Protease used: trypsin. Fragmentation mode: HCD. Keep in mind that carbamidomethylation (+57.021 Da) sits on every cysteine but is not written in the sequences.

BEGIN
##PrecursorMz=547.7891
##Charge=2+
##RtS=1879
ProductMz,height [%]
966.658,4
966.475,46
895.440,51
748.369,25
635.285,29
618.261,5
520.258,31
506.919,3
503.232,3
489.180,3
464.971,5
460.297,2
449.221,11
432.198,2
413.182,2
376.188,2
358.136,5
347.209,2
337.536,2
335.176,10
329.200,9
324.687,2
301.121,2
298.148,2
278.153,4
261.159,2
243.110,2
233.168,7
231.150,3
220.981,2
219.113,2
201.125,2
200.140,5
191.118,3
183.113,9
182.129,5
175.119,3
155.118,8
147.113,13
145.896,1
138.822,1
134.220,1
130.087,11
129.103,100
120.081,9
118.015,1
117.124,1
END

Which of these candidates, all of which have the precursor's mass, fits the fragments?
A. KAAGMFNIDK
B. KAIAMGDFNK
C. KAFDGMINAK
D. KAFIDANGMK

D (KAFIDANGMK). Matched b and y ions stand at 4 for A, 5 for B, 6 for C and 12 for D.

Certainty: very strong
Annotation:
129.103,y1-H2O
895.440,y8
966.475,y9
520.258,y5
635.285,y6
748.369,y7
147.113,y1
130.087,y1-NH3
449.221,y4
335.176,y3
329.200,b3-H2O
183.113,b2-NH3
120.081,imm. F
233.168,internal FI-CO
200.140,b2
618.261,y6-NH3
182.129,b2-H2O
358.136,internal DANG
278.153,y2
191.118,internal AF-CO
503.232,y5-NH3
432.198,y4-NH3
460.297,b4
347.209,b3
376.188,internal FID
261.159,internal FI
219.113,internal AF
243.110,internal ANG